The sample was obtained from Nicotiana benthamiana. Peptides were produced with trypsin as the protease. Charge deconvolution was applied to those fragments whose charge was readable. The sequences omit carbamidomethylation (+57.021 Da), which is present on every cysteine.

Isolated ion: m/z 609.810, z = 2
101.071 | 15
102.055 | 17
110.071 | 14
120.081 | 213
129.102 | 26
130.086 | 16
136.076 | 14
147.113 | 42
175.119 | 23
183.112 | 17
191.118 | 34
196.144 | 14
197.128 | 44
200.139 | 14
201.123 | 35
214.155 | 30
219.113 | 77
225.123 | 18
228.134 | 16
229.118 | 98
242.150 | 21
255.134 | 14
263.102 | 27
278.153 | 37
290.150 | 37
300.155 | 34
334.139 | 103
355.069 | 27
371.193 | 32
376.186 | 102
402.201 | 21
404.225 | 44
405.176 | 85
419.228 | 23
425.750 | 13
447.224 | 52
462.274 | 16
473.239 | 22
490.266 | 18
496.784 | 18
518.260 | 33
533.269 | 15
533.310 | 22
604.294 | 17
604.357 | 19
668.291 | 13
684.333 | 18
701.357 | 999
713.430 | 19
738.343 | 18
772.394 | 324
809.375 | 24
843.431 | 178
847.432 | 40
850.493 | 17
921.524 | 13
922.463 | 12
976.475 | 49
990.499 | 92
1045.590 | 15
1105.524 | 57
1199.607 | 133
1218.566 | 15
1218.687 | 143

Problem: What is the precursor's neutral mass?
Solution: 1217.605 Da, found by subtracting 1.00728 from the m/z and multiplying the difference by 2.

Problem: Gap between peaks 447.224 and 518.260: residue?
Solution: The residue matching the gap of 71.036 is alanine (A), residue mass 71.037.

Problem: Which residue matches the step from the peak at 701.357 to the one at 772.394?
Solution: It works out to 71.037, which fits alanine (A) (residue mass 71.037).

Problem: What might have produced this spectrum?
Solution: LDFAAPAEAGTR
Assignment confidence: almost certain, 99%
Alternative assignments: none

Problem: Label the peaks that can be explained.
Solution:
mz,ion
701.357,y7
772.394,y8
120.081,Imm-F
843.431,y9
334.139,DFA internal
376.186,b3
229.118,b2
990.499,y10
405.176,DFAA internal
219.113,FA internal
1105.524,y11
447.224,b4
404.225,y4
290.150,FAA internal
201.123,a2
191.118,FA-CO internal
518.260,b5
263.102,DF internal
175.119,y1
419.228,a4
684.333,y7-NH3
490.266,a5
102.055,Imm-E
533.269,y5